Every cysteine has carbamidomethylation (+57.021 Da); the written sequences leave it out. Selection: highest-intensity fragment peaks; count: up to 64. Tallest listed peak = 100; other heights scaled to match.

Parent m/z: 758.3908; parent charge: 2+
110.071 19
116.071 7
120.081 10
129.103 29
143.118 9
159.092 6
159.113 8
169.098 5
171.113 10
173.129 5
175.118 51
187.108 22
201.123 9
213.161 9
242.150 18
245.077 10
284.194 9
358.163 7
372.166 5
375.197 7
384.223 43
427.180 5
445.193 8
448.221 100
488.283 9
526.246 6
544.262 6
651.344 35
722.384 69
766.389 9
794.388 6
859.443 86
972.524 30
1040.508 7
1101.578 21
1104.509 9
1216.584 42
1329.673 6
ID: VSIDELHAYLAER, probability 0.99
Formula: C67H106N18O22
Calculated monoisotopic mass: 1514.7729 Da
Mass error: -3.9 ppm
Share of listed intensity explained: 62%
Bond coverage: 10 of 12
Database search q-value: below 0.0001
Precursor neutral mass: 1514.767 Da
Peaks accounted for: 175.12: y1+; 375.20: y3+; 488.28: y4+; 651.34: y5+; 722.38: y6+; 859.44: y7+; 972.52: y8+; 1101.58: y9+; 1216.58: y10+; 1329.67: y11+; 187.11: b2+; 544.26: b5+; 169.10: b2-H2O+; 526.25: b5-H2O+; 159.11: a2+; 173.13: int. SI-CO; 201.12: int. SI; 245.08: int. DE; 358.16: int. IDE; 372.17: int. HAY; 445.19: int. SIDE; 110.07: imm(H)

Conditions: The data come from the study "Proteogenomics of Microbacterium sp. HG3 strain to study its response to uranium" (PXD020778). Derived from Microbacterium sp. Sample details: strain: HG3. The protein sample was treated with trypsin for digestion. Data were collected on Q Exactive HF.